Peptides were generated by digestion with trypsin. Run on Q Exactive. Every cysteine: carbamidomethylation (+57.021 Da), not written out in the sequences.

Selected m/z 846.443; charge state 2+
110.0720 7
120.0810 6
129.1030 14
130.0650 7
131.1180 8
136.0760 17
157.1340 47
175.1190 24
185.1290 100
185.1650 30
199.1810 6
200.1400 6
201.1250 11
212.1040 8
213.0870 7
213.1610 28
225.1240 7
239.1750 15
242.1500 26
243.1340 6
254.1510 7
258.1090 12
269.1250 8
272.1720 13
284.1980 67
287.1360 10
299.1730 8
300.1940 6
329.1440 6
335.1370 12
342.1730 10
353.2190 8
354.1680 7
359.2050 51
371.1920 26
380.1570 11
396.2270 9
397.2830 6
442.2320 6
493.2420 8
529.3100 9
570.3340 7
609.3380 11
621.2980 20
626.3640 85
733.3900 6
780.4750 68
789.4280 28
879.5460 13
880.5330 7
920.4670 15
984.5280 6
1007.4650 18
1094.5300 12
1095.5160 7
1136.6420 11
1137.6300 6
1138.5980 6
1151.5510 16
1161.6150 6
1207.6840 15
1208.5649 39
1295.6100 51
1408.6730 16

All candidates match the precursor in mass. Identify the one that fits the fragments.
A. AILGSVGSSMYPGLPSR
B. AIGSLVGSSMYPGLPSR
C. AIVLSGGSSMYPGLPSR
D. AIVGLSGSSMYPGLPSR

C
Number of matched b and y ions: 9 for A, 10 for B, 13 for C and 11 for D.

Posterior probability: 0.99
Explained peaks:
175.12 y1
359.21 y3
529.31 y5
626.36 y6
789.43 y7
920.47 y8
1094.53 y10
1151.55 y11
1208.56 y12
1295.61 y13
185.13 b2
284.20 b3
397.28 b4
342.17 y3-NH3
609.34 y6-NH3
157.13 a2
185.17 internal-IV-CO
201.13 internal-LS
213.16 internal-IV
300.19 internal-VLS
136.08 immonium Y